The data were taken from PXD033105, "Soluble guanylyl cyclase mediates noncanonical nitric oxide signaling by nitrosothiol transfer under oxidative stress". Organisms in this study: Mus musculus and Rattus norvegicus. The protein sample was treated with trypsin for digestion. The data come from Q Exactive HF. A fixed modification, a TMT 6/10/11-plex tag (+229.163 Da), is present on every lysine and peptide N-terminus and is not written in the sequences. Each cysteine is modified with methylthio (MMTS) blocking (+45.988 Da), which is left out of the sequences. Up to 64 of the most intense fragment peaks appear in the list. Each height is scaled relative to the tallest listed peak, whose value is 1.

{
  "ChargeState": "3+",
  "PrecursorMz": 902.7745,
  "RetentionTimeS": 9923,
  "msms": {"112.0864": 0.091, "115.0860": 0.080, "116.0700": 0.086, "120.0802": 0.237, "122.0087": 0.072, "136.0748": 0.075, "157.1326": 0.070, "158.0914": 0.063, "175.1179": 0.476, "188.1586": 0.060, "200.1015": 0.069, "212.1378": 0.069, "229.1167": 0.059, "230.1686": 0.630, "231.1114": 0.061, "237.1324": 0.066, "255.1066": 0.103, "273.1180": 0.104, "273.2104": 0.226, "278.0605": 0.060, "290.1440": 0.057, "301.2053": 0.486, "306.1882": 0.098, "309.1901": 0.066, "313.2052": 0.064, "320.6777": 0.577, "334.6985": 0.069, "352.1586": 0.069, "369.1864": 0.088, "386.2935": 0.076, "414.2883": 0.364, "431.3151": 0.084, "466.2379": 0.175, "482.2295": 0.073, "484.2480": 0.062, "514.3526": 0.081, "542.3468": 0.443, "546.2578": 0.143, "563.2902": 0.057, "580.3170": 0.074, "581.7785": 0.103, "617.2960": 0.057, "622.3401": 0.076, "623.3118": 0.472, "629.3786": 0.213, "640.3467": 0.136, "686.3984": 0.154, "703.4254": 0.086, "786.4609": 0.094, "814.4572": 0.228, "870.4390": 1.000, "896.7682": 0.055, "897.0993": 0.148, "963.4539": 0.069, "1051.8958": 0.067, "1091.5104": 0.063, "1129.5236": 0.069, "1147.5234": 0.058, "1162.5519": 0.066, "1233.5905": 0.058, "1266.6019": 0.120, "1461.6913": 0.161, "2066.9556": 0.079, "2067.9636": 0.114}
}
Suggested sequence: ALQSGQCAGAALDVFTEEPPRDR (0.99)
PTMs: only the fixed ones; Molecular formula: C111[13C]4H185N32[15N]O38S2; Error: -3.2 ppm; Share of listed intensity explained: 69%; Bond coverage: 14 of 22; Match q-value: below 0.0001; Measured neutral mass: 2705.302 Da; Stretches of unproven order: A8-G9, L12-D13, V14-E18, P19-R21
Fragment matches:
y1	175.12
y2	290.14
y5	640.35
y5^2+	320.68
y10^2+	623.31
b1	301.21
b2	414.29
b3	542.35
b4	629.38
b5	686.40
b6	814.46
b7	963.45
b9	1091.51
b10	1162.55
b11	1233.59
b13	1461.69
b18	2066.96
b22^2+	1266.60
y1-17	158.09
y2-17	273.12
y5-18	622.34
y9-17	1129.52
a1	273.21
a2	386.29
a3	514.35
a6	786.46
prec-18^3+	896.77
prec-17^3+	897.10
int AGA	200.10
int LD	229.12
int QC	278.06
int PRD	369.19
int PPRD	466.24
immonium R-17	112.09
immonium F	120.08
intact tag	230.17
b18 iso1	2067.96